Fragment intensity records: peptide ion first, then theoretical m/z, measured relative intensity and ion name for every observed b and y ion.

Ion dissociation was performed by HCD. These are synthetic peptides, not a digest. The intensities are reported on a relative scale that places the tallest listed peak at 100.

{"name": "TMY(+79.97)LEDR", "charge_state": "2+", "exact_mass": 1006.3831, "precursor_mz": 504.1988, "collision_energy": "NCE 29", "mz": [175.119, 233.095, 290.146, 419.188, 453.675, 476.125, 532.273, 775.302, 906.343], "height": [11, 12, 10, 9, 27, 8, 21, 100, 16], "ion": ["y1", "b2", "y2", "y3", "y6++", "b3", "y4", "y5", "y6"]}

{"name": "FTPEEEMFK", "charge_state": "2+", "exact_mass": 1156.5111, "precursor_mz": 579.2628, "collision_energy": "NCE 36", "mz": [147.113, 249.123, 294.181, 425.222, 455.205, 554.264, 683.307, 812.349, 909.402], "height": [40, 32, 42, 29, 85, 22, 52, 68, 100], "ion": ["y1", "b2", "y2", "y3", "y7++", "y4", "y5", "y6", "y7"]}

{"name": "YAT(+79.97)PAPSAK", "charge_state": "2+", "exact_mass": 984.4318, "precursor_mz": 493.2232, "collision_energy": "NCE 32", "mz": [147.113, 218.150, 235.108, 285.666, 305.182, 402.235, 416.122, 473.272, 570.325, 584.212, 751.339, 822.376], "height": [9, 5, 28, 25, 4, 64, 25, 18, 100, 1, 5, 7], "ion": ["y1", "y2", "b2", "y6++", "y3", "y4", "b3", "y5", "y6", "b5", "y7", "y8"]}

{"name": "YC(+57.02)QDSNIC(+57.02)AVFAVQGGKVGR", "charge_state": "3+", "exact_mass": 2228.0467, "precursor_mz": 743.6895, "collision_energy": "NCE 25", "mz": [232.140, 324.101, 452.160, 509.793, 567.187, 573.347, 594.846, 674.861, 701.405, 731.403, 788.425, 800.474, 831.941, 871.511, 889.454, 953.484, 1018.579, 1033.499, 1117.648, 1188.685, 1211.482, 1348.715], "height": [2, 40, 6, 6, 5, 7, 2, 20, 5, 10, 9, 2, 16, 7, 46, 100, 7, 6, 4, 5, 4, 4], "ion": ["y2", "b2", "b3", "y10++", "b4", "y6", "y12++", "y13++", "y7", "y14++", "y15++", "y8", "y16++", "y9", "y17++", "y18++", "y10", "y19++", "y11", "y12", "b10", "y13"]}

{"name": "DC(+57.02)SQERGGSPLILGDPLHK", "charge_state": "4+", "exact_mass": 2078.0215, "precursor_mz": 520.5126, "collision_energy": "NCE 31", "mz": [147.113, 247.658, 276.065, 284.172, 305.171, 333.682, 390.224, 397.256, 445.675, 446.766, 489.191, 494.309, 537.717, 594.259, 601.995, 609.336, 650.801, 666.357, 776.299, 779.441, 890.342, 892.525, 977.374, 1187.511], "height": [6, 8, 19, 27, 1, 4, 22, 3, 2, 4, 32, 80, 33, 29, 3, 9, 3, 100, 1, 77, 1, 20, 27, 23], "ion": ["y1", "y4++", "b2", "y2", "y5++", "y6++", "y7++", "y3", "b8++", "y8++", "b9++", "y4", "b10++", "b11++", "y17+++", "y5", "b12++", "y6", "b6", "y7", "b8", "y8", "b9", "b11"]}

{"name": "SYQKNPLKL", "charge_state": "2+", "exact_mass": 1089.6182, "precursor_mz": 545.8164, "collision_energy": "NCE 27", "mz": [132.102, 251.103, 260.197, 359.680, 373.281, 379.161, 420.769, 470.334, 480.269, 502.300, 507.256, 584.377, 621.299, 712.472, 718.352, 831.436, 840.530, 959.531], "height": [5, 30, 75, 10, 4, 18, 20, 28, 11, 11, 14, 26, 54, 38, 10, 100, 56, 3], "ion": ["y1", "b2", "y2", "b6++", "y3", "b3", "y7++", "y4", "b8++", "y8++", "b4", "y5", "b5", "y6", "b6", "b7", "y7", "b8"]}

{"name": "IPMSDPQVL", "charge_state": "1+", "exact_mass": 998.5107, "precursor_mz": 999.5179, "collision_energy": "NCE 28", "mz": [211.144, 342.185, 359.229, 429.217, 456.282, 544.244, 571.309, 769.355, 868.423, 886.434], "height": [8, 4, 4, 3, 100, 89, 9, 34, 75, 34], "ion": ["b2", "b3", "y3", "b4", "y4", "b5", "y5", "b7", "b8", "y8"]}

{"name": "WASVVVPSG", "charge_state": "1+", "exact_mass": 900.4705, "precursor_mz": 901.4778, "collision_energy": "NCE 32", "mz": [163.071, 258.124, 260.124, 345.156, 359.193, 444.224, 543.293, 642.361], "height": [3, 55, 100, 62, 36, 64, 83, 28], "ion": ["y2", "b2", "y3", "b3", "y4", "b4", "b5", "b6"]}

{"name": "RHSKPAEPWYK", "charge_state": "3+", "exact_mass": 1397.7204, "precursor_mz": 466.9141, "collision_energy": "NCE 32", "mz": [147.113, 147.587, 191.103, 255.151, 294.167, 297.158, 303.677, 310.176, 339.196, 381.199, 403.717, 445.724, 452.243, 496.255, 509.294, 509.771, 545.283, 553.287, 593.308, 606.347, 626.815, 677.384, 722.351, 793.388, 806.427, 890.441], "height": [54, 2, 4, 52, 38, 11, 17, 42, 15, 30, 27, 72, 25, 13, 100, 3, 29, 8, 88, 3, 7, 4, 14, 40, 20, 45], "ion": ["y1", "b2++", "b3++", "b4++", "b2", "y4++", "b5++", "y2", "b6++", "b3", "b7++", "y7++", "b8++", "y3", "b4", "y8++", "b9++", "y9++", "y4", "b5", "b10++", "b6", "y5", "y6", "b7", "y7"]}